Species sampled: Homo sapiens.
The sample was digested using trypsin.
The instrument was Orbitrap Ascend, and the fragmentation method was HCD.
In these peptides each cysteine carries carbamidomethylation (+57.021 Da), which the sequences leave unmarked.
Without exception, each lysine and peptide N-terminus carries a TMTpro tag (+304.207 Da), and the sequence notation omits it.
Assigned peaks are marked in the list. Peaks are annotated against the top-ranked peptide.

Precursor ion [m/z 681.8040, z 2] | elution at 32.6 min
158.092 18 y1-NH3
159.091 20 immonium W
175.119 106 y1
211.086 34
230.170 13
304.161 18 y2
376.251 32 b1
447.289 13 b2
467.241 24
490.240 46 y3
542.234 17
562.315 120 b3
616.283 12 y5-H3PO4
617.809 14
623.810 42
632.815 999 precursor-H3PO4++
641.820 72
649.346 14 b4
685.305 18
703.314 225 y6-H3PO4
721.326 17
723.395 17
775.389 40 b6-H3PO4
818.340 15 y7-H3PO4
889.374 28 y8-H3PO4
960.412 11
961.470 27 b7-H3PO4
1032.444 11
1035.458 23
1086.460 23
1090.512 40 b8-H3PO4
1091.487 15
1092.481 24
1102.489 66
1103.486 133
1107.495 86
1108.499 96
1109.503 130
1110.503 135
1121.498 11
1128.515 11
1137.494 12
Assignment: AADSGS(+79.97)WER
Match probability: 98%
Close rivals: none found
Molecular formula: C48[13C]7H85N14[15N]2O22P
Monoisotopic mass: 1361.5937 Da
Precursor mass error: -0.2 ppm
Backbone bonds with an ion: 7 of 8
Precursor neutral mass: 1361.593 Da